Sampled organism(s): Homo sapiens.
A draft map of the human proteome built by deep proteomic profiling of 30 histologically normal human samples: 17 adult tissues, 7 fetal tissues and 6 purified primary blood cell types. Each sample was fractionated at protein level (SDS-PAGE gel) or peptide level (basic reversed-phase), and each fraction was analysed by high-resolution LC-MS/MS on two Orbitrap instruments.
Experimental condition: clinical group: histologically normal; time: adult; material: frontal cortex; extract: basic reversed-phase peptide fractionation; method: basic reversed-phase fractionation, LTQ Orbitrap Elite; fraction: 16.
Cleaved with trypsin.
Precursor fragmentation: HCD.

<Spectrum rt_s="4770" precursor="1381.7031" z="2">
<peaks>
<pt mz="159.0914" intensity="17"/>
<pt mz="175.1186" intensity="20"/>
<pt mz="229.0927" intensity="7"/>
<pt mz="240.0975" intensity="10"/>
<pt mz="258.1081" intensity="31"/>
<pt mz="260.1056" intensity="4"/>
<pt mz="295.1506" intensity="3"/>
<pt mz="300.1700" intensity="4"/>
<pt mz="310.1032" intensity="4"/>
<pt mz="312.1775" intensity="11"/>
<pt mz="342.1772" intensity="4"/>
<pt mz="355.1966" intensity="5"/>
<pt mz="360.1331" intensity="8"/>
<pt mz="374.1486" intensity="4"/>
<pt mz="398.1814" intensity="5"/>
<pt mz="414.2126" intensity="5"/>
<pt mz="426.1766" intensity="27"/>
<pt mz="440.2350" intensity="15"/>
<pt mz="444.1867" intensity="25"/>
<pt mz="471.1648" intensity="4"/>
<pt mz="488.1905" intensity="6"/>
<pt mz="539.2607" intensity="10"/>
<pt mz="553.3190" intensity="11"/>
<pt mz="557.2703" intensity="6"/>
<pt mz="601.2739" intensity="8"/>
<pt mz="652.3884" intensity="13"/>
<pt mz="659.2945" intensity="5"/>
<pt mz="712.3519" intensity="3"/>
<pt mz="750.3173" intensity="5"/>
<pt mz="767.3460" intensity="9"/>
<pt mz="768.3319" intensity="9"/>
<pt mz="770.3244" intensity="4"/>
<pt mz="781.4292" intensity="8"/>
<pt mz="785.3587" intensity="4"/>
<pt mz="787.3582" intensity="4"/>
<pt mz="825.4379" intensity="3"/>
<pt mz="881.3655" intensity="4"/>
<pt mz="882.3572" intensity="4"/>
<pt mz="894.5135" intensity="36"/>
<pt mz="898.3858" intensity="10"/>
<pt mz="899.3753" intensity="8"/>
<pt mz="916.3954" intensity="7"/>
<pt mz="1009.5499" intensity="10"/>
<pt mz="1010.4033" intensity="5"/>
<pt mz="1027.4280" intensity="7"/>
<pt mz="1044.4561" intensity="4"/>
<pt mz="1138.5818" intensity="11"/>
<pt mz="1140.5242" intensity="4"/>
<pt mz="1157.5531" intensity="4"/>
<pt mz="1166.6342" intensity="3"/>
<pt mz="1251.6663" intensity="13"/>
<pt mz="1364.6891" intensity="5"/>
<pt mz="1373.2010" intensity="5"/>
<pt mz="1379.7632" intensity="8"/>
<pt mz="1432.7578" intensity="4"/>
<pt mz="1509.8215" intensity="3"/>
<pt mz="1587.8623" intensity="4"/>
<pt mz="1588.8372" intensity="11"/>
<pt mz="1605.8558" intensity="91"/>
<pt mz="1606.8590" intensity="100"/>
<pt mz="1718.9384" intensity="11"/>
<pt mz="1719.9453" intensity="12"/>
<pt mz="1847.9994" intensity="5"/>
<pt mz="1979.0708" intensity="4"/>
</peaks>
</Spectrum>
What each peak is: 175.1186 is y1, 312.1775 is y2, 440.2350 is y3, 553.3190 is y4, 652.3884 is y5, 781.4292 is y6, 894.5135 is y7, 1138.5818 is y9, 1251.6663 is y10, 1379.7632 is y11, 1605.8558 is y13, 1718.9384 is y14, 258.1081 is b2, 444.1867 is b3, 557.2703 is b4, 785.3587 is b6, 916.3954 is b7, 1044.4561 is b8, 295.1506 is y2-NH3, 1588.8372 is y13-NH3, 240.0975 is b2-H2O, 426.1766 is b3-H2O, 539.2607 is b4-H2O, 767.3460 is b6-H2O, 768.3319 is b6-NH3, 898.3858 is b7-H2O, 899.3753 is b7-NH3, 1027.4280 is b8-NH3, 229.0927 is internal NN, 260.1056 is internal MQ, 300.1700 is internal WL, 342.1772 is internal LNN, 355.1966 is internal PEK, 360.1331 is internal NNM, 374.1486 is internal NMQ, 414.2126 is internal WLN, 488.1905 is internal NNMQ, 712.3519 is internal PEKLED, 159.0914 is imm(W), 1606.8590 is y13 iso1, 1719.9453 is y14 iso1
Interpretation: EQWLNNMQIPEKLEDLEVIQHR
Posterior probability: 99%
Modified residues: none
Molecular formula: C121H192N34O38S
Calculated mass: 2761.3857 Da
Precursor mass error: +2.1 ppm
Intensity explained: 85%
Bond coverage: 17 of 21
Source protein: Spectrin beta chain, non-erythrocytic 1 (SPTBN1, Q01082)
Position in protein: 869-890
Species: Homo sapiens
Neutral mass: 2761.392 Da